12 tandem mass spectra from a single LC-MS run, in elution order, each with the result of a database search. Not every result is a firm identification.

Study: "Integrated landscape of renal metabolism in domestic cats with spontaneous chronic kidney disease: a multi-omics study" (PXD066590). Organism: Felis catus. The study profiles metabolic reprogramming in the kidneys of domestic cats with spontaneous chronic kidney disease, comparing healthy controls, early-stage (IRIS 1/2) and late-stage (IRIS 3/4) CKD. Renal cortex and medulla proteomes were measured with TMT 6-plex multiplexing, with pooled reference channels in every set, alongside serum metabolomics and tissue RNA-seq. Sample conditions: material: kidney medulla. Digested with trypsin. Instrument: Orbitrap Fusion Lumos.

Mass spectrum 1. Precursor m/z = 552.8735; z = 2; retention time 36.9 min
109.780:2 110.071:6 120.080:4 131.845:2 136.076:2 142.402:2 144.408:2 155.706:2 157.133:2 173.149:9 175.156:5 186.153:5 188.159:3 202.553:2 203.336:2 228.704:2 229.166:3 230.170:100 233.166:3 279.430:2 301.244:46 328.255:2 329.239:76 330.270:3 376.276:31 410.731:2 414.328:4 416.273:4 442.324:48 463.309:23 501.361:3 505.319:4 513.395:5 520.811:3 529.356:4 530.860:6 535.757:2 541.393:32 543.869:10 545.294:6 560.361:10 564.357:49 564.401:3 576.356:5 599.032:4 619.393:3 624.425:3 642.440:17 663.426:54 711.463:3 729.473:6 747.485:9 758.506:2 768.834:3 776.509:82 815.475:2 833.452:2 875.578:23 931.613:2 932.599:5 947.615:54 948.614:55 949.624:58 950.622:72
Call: no reliable match

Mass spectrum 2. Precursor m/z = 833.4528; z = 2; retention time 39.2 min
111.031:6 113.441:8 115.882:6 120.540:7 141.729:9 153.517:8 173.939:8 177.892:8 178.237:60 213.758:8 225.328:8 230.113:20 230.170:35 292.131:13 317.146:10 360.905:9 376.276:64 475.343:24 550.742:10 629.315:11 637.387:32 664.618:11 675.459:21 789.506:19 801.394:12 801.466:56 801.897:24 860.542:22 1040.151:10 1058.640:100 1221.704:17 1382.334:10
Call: not identified

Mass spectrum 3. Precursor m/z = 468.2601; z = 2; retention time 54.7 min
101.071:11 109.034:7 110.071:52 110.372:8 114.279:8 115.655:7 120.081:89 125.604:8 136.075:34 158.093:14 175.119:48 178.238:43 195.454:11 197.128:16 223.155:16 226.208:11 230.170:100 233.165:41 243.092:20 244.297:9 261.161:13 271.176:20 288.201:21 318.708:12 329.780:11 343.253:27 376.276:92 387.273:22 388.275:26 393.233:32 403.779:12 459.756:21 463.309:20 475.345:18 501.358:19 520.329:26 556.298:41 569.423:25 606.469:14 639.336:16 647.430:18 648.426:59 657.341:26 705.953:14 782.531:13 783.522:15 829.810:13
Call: no peptide assigned

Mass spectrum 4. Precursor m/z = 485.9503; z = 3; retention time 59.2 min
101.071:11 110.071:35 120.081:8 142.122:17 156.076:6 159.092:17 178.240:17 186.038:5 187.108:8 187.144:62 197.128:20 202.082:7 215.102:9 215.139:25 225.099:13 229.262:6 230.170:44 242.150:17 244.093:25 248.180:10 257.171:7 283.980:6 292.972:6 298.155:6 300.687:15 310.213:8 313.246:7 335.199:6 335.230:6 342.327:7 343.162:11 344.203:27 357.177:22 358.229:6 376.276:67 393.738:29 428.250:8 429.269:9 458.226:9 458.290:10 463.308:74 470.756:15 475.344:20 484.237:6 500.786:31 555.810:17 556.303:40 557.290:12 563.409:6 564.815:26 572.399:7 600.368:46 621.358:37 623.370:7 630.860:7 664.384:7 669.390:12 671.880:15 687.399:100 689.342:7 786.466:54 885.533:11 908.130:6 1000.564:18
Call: none found

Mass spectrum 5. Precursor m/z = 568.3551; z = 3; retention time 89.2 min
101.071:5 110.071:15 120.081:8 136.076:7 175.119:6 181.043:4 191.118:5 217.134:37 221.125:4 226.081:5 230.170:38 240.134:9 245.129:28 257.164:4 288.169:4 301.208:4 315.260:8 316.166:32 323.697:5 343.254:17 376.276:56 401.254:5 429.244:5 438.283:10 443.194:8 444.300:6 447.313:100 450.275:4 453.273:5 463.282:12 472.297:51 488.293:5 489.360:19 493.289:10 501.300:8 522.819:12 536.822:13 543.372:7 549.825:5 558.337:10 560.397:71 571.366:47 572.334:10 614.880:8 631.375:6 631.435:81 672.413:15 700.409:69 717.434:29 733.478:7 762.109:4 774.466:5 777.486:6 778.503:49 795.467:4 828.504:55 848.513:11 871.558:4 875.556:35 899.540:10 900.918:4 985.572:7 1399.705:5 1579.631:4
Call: none found

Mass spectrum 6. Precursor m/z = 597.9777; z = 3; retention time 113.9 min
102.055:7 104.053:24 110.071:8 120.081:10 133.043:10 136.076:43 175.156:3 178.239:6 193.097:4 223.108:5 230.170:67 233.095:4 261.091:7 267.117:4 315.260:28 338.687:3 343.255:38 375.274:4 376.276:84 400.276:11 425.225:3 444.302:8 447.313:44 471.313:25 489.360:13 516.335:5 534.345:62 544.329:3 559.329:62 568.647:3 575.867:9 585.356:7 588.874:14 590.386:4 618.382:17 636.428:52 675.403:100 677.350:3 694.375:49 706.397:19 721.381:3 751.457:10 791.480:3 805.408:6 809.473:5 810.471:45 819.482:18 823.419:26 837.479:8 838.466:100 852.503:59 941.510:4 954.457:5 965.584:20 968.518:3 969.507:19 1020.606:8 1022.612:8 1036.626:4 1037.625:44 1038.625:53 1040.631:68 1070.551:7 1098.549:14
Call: no confident match

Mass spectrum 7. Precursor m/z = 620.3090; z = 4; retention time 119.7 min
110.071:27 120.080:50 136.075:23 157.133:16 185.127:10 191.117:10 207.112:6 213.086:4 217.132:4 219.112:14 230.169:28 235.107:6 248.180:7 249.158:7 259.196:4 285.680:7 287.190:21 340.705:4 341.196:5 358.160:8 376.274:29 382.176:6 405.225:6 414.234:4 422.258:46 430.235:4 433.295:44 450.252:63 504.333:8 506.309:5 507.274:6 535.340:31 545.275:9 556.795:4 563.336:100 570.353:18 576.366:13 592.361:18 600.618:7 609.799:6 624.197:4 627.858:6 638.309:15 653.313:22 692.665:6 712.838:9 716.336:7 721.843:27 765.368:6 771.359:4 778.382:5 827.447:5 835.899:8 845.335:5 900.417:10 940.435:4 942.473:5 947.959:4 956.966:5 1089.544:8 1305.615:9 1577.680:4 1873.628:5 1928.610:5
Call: no reliable match

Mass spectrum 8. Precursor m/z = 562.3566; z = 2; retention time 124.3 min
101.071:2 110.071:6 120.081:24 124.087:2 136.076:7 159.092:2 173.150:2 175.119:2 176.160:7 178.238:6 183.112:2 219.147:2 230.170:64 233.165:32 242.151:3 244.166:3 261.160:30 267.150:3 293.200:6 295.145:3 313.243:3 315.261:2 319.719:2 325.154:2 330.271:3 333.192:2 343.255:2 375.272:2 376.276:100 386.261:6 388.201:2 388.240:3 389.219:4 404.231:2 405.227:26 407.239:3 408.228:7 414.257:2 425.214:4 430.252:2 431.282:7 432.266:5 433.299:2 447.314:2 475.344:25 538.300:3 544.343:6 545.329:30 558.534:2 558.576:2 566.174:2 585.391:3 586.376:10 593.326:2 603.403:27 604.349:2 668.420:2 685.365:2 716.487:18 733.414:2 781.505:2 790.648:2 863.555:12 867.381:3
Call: not identified

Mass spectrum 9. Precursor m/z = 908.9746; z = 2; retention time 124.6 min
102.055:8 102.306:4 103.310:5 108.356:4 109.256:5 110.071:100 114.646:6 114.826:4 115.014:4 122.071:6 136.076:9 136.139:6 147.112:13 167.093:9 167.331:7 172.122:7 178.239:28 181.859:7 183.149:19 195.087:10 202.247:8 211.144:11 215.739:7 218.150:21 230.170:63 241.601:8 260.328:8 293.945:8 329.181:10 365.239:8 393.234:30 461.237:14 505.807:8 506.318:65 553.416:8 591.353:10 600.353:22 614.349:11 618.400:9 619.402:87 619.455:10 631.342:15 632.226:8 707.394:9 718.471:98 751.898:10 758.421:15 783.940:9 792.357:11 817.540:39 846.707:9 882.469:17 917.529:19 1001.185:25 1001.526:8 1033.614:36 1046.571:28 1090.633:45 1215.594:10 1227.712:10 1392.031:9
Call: no reliable match

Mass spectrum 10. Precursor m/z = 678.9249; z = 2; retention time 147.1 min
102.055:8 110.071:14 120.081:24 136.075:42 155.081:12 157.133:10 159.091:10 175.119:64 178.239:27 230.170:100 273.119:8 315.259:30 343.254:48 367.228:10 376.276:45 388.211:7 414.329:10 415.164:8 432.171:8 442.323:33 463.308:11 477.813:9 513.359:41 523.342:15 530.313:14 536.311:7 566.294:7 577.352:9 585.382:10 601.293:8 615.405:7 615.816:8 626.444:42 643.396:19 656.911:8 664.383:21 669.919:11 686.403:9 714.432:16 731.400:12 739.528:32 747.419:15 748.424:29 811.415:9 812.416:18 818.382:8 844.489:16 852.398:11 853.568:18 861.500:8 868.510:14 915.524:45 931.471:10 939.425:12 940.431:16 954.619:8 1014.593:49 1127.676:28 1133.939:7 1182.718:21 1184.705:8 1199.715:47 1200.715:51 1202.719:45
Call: no confident match

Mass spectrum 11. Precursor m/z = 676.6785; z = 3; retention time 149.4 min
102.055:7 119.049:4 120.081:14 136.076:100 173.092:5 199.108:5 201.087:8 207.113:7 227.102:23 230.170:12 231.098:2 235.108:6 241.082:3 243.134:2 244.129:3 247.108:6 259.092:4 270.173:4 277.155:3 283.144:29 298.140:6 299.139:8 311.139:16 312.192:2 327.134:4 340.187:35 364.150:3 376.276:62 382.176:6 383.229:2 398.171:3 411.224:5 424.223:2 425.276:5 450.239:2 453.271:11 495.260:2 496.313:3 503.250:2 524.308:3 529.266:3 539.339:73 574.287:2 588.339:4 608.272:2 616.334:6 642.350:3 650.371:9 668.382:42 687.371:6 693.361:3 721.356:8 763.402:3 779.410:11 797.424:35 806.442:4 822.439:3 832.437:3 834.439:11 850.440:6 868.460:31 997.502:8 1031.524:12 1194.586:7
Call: unknown

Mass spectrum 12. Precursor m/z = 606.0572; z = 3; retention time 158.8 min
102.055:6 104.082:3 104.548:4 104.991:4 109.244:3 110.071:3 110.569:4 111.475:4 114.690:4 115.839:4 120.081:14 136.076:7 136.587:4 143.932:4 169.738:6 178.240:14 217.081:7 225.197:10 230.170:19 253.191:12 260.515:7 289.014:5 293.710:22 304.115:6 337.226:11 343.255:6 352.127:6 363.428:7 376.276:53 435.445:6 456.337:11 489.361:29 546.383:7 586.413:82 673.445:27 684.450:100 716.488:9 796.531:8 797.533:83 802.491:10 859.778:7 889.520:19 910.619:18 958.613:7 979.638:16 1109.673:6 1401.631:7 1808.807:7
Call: no peptide assigned